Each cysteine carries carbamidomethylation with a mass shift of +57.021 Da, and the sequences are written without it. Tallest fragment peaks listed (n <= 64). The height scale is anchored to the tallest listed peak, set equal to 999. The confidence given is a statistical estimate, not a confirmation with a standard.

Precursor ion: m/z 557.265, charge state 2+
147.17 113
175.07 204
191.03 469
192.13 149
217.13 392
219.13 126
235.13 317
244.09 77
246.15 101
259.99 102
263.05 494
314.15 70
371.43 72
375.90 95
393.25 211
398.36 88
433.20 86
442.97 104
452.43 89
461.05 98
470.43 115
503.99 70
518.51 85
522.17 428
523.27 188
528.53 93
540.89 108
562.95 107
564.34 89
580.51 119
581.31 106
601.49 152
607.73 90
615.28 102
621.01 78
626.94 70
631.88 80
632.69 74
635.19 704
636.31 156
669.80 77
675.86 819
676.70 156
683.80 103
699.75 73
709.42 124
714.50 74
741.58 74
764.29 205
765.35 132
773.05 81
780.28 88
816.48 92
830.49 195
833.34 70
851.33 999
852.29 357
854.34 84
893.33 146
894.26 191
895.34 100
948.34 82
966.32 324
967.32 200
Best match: FDSEIEAFR, probability 99%
Molecular formula: C50H72N12O17
Explained intensity: 46%
Bond coverage: 7 of 8
From protein: Nicotinate phosphoribosyltransferase (pncB, D6GR96)
Protein positions: 205-213
Order taken from the database: A7-F8
Fragment annotation: 175.07 = y1, 393.25 = y3, 522.17 = y4, 635.19 = y5, 764.29 = y6, 851.33 = y7, 966.32 = y8, 263.05 = b2, 833.34 = y7-H2O, 948.34 = y8-H2O, 461.05 = b4-H2O, 235.13 = a2, 523.27 = y4 isotope, 636.31 = y5 isotope, 765.35 = y6 isotope, 852.29 = y7 isotope, 967.32 = y8 isotope

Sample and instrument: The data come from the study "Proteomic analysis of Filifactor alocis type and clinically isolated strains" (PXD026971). Sample source (organism): Filifactor alocis. The protease used was trypsin. Peptides were fragmented with HCD and the spectra were recorded on Orbitrap Fusion. Fragment tolerance: 0.5 m/z.